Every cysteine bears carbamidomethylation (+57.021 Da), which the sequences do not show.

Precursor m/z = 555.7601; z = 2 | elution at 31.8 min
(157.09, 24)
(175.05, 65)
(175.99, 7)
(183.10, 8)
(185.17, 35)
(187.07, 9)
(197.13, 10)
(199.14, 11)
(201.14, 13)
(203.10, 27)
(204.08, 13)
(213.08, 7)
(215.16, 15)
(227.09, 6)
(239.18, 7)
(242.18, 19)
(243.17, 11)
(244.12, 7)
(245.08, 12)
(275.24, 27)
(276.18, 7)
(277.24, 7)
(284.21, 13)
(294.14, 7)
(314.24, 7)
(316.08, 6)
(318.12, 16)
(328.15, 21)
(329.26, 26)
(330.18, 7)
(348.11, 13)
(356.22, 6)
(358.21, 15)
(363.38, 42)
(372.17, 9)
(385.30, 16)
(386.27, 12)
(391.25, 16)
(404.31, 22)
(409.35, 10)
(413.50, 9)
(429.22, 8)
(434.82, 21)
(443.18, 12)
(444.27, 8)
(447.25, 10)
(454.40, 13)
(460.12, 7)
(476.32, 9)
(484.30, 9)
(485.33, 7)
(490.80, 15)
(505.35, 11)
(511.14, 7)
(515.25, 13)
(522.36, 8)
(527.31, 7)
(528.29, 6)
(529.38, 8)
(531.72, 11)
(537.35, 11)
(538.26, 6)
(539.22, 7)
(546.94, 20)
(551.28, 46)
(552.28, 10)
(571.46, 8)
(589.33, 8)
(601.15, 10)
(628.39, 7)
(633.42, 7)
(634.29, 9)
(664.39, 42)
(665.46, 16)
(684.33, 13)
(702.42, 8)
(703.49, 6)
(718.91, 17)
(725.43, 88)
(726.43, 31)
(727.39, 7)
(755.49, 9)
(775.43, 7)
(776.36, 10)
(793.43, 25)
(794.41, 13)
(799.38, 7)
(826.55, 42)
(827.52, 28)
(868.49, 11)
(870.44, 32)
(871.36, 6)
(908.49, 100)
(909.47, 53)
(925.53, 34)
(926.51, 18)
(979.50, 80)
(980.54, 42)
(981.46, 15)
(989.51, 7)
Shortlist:
- MADELFEAGK, 0.99
Modified residues: none; Formula: C48H75N11O17S; Monoisotopic mass: 1109.5063 Da; Explained intensity: 39%; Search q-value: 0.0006; Neutral mass: 1109.506 Da; Order not shown by the fragments: A8-K10
Fragment ions: a2 175.05, b2-H2O 185.17, b2 203.10, y3 275.24, b3 318.12, y4 404.31, b4-H2O 429.22, b4 447.25, p-H2O++ 546.94, y5 551.28, y5 13C 552.28, y6 664.39, y6 13C 665.46, y7-H2O 775.43, y7-NH3 776.36, y7 793.43, y7 13C 794.41, y8 908.49, y8 13C 909.47, y9 979.50, y9 13C 980.54

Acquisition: Sample conditions: organism: enrichment culture (Acetobacterium wieringae and Comamonas sp.); material: cells; medium: H2/bicarbonate minimal medium; treatment: isoprene; time: 10 days. Proteins were cut into peptides with trypsin. How were the spectra acquired? On Orbitrap Fusion Lumos, using HCD. Fragments were measured at unit resolution, so match them within 0.5 m/z.